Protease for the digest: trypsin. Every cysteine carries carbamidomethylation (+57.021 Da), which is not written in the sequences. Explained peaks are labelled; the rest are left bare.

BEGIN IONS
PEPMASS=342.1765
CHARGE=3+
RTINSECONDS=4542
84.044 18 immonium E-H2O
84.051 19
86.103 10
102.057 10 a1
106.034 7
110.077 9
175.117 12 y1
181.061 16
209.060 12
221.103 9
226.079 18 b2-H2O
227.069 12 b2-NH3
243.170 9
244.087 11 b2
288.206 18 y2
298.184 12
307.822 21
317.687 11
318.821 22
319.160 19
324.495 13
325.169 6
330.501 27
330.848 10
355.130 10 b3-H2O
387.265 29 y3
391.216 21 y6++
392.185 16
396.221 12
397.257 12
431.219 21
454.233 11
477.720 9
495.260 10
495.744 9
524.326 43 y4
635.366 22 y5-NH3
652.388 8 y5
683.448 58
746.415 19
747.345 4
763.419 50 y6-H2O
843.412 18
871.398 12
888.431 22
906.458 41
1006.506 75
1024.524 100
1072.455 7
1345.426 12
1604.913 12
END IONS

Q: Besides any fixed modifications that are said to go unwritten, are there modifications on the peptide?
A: None.

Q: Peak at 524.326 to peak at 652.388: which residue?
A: The interval measures 128.062 and matches glutamine (Q), residue mass 128.059.

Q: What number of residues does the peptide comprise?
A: The peptide is 8 residues long.

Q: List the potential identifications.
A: ENEQHVLR
Confidence: 0.99

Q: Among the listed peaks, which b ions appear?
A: b2.